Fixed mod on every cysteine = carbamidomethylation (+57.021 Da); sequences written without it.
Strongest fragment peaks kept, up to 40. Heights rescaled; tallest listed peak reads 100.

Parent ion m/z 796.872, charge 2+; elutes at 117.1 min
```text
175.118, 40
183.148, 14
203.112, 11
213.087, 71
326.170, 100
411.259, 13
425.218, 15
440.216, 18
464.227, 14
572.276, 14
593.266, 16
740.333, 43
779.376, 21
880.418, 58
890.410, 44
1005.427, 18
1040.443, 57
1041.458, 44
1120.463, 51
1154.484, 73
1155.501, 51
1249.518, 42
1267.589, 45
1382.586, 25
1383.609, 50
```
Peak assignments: 175.118 y1, 464.227 y4, 593.266 y5, 779.376 y7, 880.418 y8, 1040.443 y9, 1154.484 y10, 1267.589 y11, 1382.586 y12, 740.333 y13++, 326.170 b3, 183.148 a2, 213.087 int. PD
Match: LPDLNCTSVESAMR (99%)
Modifications: only the fixed ones | Formula: C64H109N19O24S2 | Explained intensity: 61% | Backbone bonds with an ion: 10 of 13 | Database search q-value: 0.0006 | Observed mass: 1591.729 Da

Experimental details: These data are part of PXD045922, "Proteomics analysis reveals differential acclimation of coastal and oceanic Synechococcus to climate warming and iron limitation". Sample conditions: organism: Synechococcus sp; material: cells; medium: Aquil synthetic seawater. Digestion enzyme: trypsin. Mass spectrometer used: Q Exactive.